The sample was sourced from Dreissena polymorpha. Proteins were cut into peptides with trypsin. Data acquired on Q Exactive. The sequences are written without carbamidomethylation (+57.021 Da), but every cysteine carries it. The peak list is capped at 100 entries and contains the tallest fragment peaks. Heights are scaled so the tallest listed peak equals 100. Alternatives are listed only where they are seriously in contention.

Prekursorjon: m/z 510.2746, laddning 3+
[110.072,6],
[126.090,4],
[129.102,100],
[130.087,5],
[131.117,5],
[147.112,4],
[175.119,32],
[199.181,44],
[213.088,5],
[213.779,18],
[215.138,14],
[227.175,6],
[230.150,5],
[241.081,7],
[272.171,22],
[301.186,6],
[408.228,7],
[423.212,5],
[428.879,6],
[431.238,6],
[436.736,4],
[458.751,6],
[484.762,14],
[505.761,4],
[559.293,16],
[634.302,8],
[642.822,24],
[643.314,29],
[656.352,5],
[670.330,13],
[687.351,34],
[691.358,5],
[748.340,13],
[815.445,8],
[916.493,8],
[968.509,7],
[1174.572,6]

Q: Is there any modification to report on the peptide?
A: No, there is none to report.

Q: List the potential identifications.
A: LLQEETKQQQQR - 99%

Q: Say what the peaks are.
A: y1 (175.119), a2 (199.181), b2 (227.175), internal-TK (230.150), y6²⁺ (408.228), y3 (431.238), y7²⁺ (458.751), y4 (559.293), y10-H2O²⁺ (642.822), y10-NH3²⁺ (643.314), y5-NH3 (670.330), y5 (687.351), y6 (815.445), y7 (916.493), y9 (1174.572)

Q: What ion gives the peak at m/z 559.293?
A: m/z: 559.293 | Ion: y4 | Description: the last 4 residues (QQQR), charge 1+

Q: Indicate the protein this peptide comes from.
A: AAA+ ATPase domain-containing protein (DPMN_129490, A0A9D4JYB0), residues 113 to 124.

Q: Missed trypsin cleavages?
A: 1 (after K7).